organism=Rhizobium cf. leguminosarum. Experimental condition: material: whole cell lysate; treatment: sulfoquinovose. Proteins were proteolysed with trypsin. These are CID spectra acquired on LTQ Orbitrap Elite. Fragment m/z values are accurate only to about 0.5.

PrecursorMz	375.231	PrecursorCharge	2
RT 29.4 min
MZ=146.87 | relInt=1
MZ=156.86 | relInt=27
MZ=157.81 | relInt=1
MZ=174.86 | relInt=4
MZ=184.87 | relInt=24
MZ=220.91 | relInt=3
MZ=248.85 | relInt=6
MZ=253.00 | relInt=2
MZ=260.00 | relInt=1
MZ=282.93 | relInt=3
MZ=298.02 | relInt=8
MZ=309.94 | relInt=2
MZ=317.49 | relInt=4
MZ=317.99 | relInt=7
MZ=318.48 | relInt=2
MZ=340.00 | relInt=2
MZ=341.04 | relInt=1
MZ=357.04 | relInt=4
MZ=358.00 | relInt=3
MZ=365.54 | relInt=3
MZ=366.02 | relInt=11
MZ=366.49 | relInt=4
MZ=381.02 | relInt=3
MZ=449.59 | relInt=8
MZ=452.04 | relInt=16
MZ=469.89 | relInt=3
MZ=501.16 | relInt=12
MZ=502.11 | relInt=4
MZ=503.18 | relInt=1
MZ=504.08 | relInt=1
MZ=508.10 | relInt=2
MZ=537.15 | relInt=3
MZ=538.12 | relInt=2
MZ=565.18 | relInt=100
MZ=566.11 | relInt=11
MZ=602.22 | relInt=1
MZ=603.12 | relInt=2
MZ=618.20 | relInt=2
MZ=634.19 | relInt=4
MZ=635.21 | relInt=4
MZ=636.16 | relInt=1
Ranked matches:
1. AIIAAYK: low
2. LALAAYK: low
The fragments do not clearly separate these candidates.
Precursor neutral mass: 748.447 Da
Fragment ions (first sequence): 156.86 a2 | 184.87 b2 | 298.02 b3 | 366.02 p-H2O(2+) | 381.02 y3 | 452.04 y4 | 565.18 y5 | 566.11 y5 isotope